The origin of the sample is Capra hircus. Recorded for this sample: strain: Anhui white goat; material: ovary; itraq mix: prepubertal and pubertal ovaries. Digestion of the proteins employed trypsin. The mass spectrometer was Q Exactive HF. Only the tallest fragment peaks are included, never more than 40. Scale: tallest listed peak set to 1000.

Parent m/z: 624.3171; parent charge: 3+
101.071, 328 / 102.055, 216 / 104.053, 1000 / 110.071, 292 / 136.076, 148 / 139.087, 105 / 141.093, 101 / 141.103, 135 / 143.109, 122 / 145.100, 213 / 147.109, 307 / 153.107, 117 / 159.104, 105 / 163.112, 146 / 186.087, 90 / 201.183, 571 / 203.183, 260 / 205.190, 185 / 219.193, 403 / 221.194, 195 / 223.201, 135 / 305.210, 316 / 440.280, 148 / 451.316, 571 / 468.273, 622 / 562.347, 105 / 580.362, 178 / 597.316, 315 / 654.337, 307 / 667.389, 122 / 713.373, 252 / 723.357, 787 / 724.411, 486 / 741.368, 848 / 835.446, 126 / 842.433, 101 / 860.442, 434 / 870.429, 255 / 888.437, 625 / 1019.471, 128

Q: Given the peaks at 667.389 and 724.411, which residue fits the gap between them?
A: Observed 57.022, residue mass 57.021, matched to glycine (G).

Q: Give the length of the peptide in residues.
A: A total of 11 residues.

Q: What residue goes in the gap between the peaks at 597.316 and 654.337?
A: Spacing 57.021 -> glycine (G), residue mass 57.021.

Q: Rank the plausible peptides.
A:
* (itraq8)-YEGSFMQGSEK(itraq8) (99%)

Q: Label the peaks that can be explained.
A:
* 451.316 = y1
* 580.362 = y2
* 667.389 = y3
* 724.411 = y4
* 468.273 = b1
* 597.316 = b2
* 654.337 = b3
* 741.368 = b4
* 888.437 = b5
* 1019.471 = b6
* 562.347 = y2-H2O
* 835.446 = y5-NH3
* 723.357 = b4-H2O
* 870.429 = b5-H2O
* 440.280 = a1
* 713.373 = a4
* 860.442 = a5
* 186.087 = int QG
* 101.071 = imm Q
* 102.055 = imm E
* 104.053 = imm M
* 136.076 = imm Y
* 305.210 = whole tag

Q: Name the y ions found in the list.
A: y1, y2, y3 and y4.

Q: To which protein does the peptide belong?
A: Complement component C6 (C6, A0A452FI89), residues 429 to 439; the same sequence is also encoded elsewhere (other genes: 4).

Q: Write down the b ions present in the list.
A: b1, b2, b3, b4, b5 and b6.

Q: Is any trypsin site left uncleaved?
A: Missed sites: 0.